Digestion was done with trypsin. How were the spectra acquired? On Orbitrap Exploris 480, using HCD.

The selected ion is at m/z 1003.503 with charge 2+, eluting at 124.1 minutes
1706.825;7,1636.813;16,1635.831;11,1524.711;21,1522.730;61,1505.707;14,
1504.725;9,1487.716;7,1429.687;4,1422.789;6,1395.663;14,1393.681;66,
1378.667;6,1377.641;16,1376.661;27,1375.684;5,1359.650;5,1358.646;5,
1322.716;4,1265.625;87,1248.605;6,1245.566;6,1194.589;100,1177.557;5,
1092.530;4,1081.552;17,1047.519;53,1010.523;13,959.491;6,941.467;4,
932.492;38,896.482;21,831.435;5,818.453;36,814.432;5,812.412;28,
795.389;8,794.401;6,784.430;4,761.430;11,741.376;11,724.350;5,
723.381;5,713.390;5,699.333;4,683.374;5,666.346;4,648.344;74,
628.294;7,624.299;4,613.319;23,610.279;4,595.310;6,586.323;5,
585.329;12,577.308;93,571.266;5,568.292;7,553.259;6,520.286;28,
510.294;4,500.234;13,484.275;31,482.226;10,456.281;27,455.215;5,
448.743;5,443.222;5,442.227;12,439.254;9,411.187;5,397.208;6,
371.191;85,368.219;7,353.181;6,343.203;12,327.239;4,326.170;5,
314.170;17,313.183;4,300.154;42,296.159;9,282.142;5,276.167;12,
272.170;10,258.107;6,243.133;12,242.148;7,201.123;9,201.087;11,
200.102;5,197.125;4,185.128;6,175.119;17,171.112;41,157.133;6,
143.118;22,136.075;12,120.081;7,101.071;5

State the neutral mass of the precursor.
With 1.00728 as the proton mass, (m/z − 1.00728) × 2 = 2004.991 Da.

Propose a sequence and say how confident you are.
GLEALEQAFDNGLAGPFTR 99%

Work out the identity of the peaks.
ion	m/z
Imm-Q	101.07
Imm-F	120.08
a(2)	143.12
internal AL-CO	157.13
b(2)	171.11
y(1)	175.12
internal AL	185.13
internal QA	200.10
internal EA	201.09
internal GLA	242.15
internal LE	243.13
internal EQ	258.11
y(2)	276.17
b(3)-H2O	282.14
internal LEA-H2O	296.16
b(3)	300.15
internal LEA	314.17
b(4)-H2O	353.18
b(4)	371.19
internal ALEQ	442.23
a(5)	456.28
b(5)	484.28
y(4)	520.29
y(5)	577.31
b(6)-H2O	595.31
b(6)	613.32
y(6)	648.34
b(7)-NH3	724.35
b(7)	741.38
y(7)	761.43
b(8)-H2O	794.40
b(8)-NH3	795.39
b(8)	812.41
y(8)	818.45
y(9)	932.49
b(9)-H2O	941.47
b(9)	959.49
y(10)	1047.52
y(11)-NH3	1177.56
y(11)	1194.59
b(12)	1245.57
y(12)-NH3	1248.61
y(12)	1265.63
b(13)	1358.65
b(13) M+1	1359.65
y(13)-H2O	1375.68
y(13)-NH3	1376.66
y(13)	1393.68
b(14)	1429.69
y(14)-H2O	1504.73
y(14)-NH3	1505.71
y(14)	1522.73

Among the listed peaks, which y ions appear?
y1, y2, y4, y5, y6, y7, y8, y9, y10, y11, y12, y13 and y14.

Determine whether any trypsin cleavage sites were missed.
No.

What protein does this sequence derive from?
Arabinose 5-phosphate isomerase (kdsD, Q1MBW5, Rhizobium johnstonii), residues 27 to 45 (shared; other genes: 9).

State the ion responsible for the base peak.
m/z 1194.589 is assigned as y(11), that is, the last 11 residues (FDNGLAGPFTR), charge 1+.